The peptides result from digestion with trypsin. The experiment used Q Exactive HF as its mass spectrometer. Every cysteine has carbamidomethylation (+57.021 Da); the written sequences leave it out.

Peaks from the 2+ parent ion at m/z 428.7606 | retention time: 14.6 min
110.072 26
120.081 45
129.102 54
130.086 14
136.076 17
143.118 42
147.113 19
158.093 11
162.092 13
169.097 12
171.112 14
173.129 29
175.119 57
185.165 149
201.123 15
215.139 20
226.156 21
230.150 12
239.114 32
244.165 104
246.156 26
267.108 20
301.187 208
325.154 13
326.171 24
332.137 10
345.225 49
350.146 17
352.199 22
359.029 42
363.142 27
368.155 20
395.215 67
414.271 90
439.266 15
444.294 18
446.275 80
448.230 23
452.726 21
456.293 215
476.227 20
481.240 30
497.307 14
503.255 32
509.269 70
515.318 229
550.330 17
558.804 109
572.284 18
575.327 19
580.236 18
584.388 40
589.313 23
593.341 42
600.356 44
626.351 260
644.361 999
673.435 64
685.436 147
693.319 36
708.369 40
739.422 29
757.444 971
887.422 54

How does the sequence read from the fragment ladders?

A precursor at m/z 428.7606 with charge 2+ means a neutral mass of 855.507 Da.

From the C-terminus, the y series, with water plus one proton (19.018) as its origin:
y1 147.113: +128.095 = K
y2 244.165: +97.052 = P
y3 301.187: +57.022 = G
y4 414.271: +113.084 = L/I
y5 515.318: +101.047 = T
y6 644.361: +129.043 = E
y7 757.444: +113.083 = L/I
Difference between MH+ and the last y ion: 99.07 = V

The peptide assignment is VLETLGPK, for which the calculated mass is 855.507 Da. The steps do not tell L from I, so the letters chosen there are not shown by the ladders.

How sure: 0.99
Assigned peaks:
129.102	y1-18
130.086	y1-17
143.118	internal-LG-28
147.113	y1
171.112	internal-LG
185.165	a2
215.139	internal-TL
226.156	y2-18
244.165	y2
301.187	y3
414.271	y4
497.307	y5-18
515.318	y5
626.351	y6-18
644.361	y6
757.444	y7